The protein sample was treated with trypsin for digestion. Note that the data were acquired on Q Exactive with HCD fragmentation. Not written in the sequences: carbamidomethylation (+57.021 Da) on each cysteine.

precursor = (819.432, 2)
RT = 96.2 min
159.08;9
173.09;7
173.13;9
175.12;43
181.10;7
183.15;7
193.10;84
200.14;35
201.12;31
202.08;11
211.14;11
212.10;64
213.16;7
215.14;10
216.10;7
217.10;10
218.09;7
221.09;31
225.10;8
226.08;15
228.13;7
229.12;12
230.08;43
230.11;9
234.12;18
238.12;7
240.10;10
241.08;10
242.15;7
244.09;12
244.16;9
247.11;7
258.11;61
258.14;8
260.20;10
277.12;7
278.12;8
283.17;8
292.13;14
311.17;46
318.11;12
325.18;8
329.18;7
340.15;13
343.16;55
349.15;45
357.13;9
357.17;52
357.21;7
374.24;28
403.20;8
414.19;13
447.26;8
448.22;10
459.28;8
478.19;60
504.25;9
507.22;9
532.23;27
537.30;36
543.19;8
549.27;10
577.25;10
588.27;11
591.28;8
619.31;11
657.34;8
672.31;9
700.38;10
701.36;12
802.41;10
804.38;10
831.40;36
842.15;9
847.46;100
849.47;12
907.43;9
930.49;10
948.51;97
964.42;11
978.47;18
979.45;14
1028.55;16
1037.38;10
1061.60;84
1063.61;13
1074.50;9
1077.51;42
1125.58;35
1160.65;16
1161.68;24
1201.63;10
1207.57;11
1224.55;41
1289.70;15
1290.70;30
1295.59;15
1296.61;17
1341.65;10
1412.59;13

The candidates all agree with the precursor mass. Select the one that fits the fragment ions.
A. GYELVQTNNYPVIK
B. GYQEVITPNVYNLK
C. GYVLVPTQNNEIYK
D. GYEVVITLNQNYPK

B, sequence GYQEVITPNVYNLK. b and y ions with a match: 4 for A, 10 for B, 1 for C and 2 for D.

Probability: 99%
Peak annotations:
847.46,y7
948.51,y8
193.10,a2
1061.60,y9
478.19,b4
357.17,int(QEV)
311.17,int(PNV)
349.15,b3
537.30,y4
221.09,b2
374.24,y3
1289.70,y11
588.27,int(PNVYN)
260.20,y2
700.38,y12-H2O++
930.49,y8-H2O
357.21,y3-NH3